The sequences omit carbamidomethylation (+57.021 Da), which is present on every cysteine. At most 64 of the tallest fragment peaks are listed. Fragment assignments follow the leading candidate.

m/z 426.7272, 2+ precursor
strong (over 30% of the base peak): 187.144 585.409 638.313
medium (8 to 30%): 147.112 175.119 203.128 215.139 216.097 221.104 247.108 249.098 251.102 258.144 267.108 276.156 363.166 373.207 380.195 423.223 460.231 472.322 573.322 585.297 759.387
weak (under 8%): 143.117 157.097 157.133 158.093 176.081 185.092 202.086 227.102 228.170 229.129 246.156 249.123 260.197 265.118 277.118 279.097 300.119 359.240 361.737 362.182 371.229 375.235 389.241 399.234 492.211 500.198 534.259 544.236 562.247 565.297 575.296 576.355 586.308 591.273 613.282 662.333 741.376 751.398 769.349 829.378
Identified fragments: {"y1": 147.11, "y2": 276.16, "y3": 423.22, "y5": 638.31, "y6": 751.40, "b2": 215.14, "y2-H2O": 258.14, "y4-NH3": 534.26, "a2": 187.14, "int. SQF": 363.17, "int. SQFE": 492.21}
Best match: TLSQFEK
Confidence in the match: 95%
Could also be: nothing close
Formula: C38H61N9O13 | Calculated mass: 851.4389 Da | Mass error: +1.1 ppm | Explained intensity: 38% | Protein match: Transcriptional regulator (B9G79_06345, A0A1Z3N6W0) | Species: Bdellovibrio bacteriovorus | Observed mass: 851.440 Da | Order not shown by the fragments: S3-Q4
Likely interfering peptide: EHILLAR/2 at m/z 426.26, with y1 175.12, y2 246.16, b2 267.11, y3 359.24, b3 380.20, y4 472.32, y5 585.41

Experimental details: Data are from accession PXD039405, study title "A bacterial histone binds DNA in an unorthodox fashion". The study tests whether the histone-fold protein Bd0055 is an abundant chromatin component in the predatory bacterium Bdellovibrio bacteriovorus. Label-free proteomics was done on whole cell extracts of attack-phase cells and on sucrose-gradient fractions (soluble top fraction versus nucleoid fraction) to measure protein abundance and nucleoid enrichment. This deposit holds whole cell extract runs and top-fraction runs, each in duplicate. Sample conditions: organism: Bdellovibrio bacteriovorus; material: cells; extract: whole cell extract; method: Q Exactive, HCD, 120 min gradient. Protease for the digest: trypsin. Precursors were fragmented using HCD.